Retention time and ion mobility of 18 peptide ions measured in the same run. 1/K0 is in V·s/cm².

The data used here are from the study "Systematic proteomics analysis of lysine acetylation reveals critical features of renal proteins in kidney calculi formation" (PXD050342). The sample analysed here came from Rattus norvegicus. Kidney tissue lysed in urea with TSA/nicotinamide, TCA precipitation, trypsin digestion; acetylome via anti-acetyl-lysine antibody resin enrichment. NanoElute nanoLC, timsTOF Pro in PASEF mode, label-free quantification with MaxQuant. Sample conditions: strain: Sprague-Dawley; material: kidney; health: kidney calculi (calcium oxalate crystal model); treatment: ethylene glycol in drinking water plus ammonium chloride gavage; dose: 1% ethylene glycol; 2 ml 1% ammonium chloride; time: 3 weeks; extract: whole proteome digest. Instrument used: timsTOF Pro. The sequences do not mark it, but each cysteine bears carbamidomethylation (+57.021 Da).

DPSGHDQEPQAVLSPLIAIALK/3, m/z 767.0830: 81.2 min, 1/K0 0.942
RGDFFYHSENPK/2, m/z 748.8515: 16.6 min, 1/K0 1.051
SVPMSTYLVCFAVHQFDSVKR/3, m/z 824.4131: 81.5 min, 1/K0 1.038
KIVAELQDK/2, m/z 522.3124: 13.6 min, 1/K0 0.886
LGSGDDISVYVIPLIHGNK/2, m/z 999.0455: 77.6 min, 1/K0 1.223
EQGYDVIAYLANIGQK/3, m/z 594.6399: 79.8 min, 1/K0 0.899
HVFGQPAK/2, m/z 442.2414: 8.3 min, 1/K0 0.813
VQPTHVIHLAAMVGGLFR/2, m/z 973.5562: 74.2 min, 1/K0 1.271
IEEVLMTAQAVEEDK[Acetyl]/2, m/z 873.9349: 55.6 min, 1/K0 1.110
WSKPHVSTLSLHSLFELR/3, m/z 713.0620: 62.9 min, 1/K0 1.036
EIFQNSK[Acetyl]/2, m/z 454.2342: 14.0 min, 1/K0 0.828
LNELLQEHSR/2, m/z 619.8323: 18.5 min, 1/K0 0.963
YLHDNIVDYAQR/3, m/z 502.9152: 32.5 min, 1/K0 0.809
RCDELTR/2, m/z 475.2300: 7.6 min, 1/K0 0.844
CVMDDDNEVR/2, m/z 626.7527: 14.6 min, 1/K0 0.949
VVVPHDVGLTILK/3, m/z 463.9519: 57.4 min, 1/K0 0.839
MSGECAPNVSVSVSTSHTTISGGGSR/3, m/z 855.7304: 33.5 min, 1/K0 1.007
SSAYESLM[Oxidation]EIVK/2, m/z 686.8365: 55.9 min, 1/K0 1.025